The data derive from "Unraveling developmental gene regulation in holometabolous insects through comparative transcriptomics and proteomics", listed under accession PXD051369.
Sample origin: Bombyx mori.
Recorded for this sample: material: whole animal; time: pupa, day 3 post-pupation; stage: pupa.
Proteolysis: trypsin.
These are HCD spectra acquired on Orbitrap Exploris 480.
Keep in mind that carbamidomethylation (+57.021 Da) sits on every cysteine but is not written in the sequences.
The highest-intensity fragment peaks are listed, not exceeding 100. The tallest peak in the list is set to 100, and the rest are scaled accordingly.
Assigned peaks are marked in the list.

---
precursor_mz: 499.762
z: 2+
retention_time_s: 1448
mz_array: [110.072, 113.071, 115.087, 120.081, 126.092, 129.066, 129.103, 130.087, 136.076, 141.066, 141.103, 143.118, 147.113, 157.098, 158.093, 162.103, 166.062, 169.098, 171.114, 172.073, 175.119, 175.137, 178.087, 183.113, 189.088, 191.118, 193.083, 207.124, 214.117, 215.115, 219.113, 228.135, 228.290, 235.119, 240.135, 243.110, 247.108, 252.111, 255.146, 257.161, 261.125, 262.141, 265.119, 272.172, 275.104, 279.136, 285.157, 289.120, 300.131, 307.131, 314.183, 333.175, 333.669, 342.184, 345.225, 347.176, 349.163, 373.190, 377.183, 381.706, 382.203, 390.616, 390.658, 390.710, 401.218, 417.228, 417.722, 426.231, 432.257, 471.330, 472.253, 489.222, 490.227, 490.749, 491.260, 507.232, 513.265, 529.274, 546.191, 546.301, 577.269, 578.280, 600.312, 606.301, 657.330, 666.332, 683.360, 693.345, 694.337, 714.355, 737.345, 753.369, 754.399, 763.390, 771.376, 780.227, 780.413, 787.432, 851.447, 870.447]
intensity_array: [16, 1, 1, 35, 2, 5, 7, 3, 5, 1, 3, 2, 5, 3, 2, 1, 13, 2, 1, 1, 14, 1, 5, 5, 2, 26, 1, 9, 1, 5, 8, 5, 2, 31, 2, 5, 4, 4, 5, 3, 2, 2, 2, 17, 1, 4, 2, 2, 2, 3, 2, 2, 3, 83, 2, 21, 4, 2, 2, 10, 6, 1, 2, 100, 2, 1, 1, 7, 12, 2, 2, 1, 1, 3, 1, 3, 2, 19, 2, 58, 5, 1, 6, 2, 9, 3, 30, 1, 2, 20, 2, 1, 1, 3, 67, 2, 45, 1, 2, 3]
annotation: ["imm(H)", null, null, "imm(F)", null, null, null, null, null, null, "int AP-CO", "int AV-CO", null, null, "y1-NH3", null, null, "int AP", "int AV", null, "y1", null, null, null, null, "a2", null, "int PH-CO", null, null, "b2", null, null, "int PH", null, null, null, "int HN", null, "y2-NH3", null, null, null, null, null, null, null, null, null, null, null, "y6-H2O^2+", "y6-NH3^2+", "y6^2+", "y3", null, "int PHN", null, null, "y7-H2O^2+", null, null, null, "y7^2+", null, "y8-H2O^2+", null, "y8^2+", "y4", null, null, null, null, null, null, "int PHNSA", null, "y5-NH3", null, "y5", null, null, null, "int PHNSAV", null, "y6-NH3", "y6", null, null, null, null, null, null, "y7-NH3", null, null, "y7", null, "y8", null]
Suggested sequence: FAPHNSAVR (prob. 99%)
Mods: none
Elemental formula: C44H67N15O12
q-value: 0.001
Precursor neutral mass: 997.509 Da